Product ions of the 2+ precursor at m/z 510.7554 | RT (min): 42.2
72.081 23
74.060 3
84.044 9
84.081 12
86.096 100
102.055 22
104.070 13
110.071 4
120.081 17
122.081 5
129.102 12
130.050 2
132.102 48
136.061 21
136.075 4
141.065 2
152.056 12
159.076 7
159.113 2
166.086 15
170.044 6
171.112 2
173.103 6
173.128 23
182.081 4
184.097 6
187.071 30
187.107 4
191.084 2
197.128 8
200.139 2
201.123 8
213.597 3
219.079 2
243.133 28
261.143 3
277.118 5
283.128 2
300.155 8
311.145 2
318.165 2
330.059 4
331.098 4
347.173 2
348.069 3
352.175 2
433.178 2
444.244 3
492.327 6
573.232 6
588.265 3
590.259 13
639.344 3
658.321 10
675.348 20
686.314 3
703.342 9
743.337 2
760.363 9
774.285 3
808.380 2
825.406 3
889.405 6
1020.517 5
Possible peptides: {"KAM[+15.9949]ENIGEL": 0.95}
Modified residues: oxidation on M3
Calculated mass: 1019.4957 Da
Bond coverage: 6 of 8
Species: Homo sapiens
Neutral mass: 1019.496 Da
Ion assignments: 84.044 (immonium E-H2O); 84.081 (immonium K-NH3); 86.096 (immonium L/I); 102.055 (immonium E); 132.102 (y1); 200.139 (b2); 243.133 (y2-H2O); 261.143 (y2); 300.155 (y3-H2O); 318.165 (y3); 347.173 (b3); 352.175 (b6^2); 573.232 (b5-NH3); 590.259 (b5); 639.344 (b6-CH4SO); 675.348 (a6); 686.314 (b6-NH3); 703.342 (b6); 743.337 (b7-NH3); 760.363 (b7); 825.406 (b8-CH4SO); 889.405 (b8)

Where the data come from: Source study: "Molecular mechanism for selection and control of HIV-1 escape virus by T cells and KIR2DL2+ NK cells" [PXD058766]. Species listed for the study: Homo sapiens and Human immunodeficiency virus 1. Sample details: strain: CD4.221-C*12:02; material: B lymphoblastoid cells; treatment: HIV-1 NL4-3 infection; genotype: virus wild type; time: 3 days post infection; extract: HLA class I peptides (W6/32 immunoprecipitation); fraction: even fraction pool. The peptides were analyzed without enzymatic digestion. Acquired on Q Exactive HF.